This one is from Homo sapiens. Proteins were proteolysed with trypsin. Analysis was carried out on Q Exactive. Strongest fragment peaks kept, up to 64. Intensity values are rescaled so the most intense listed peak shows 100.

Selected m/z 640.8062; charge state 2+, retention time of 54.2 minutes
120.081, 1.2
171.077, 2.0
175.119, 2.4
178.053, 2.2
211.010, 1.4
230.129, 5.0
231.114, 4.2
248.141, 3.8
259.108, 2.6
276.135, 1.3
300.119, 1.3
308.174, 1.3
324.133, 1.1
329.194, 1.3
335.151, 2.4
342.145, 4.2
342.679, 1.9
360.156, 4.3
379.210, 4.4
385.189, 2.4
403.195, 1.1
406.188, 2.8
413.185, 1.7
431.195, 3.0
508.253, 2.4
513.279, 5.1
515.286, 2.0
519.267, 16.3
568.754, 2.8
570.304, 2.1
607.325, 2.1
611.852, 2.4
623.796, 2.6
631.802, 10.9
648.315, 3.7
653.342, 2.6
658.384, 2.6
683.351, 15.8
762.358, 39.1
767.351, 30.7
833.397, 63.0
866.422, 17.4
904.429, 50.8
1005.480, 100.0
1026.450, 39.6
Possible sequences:
1. QFTAANELAC(cam)R (firm, 99%)
Precursor error: -0.1 ppm
Bonds covered: 9 of 10
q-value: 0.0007
Source protein: Perilipin-1 (PLIN1, O60240)
Position in protein: 83-93
Protein's organism: Homo sapiens
Observed mass: 1279.598 Da
Peptide ends: one end was not made by the enzyme
Assigned peaks: 120.08 -> imm F, 175.12 -> y_1, 248.14 -> a_2, 259.11 -> b_2-NH3, 276.14 -> b_2, 335.15 -> y_2, 360.16 -> b_3-NH3, 406.19 -> y_3, 431.20 -> b_4-NH3, 519.27 -> y_4, 631.80 -> prec-H2O 2+, 648.32 -> y_5, 762.36 -> y_6, 833.40 -> y_7, 904.43 -> y_8, 1005.48 -> y_9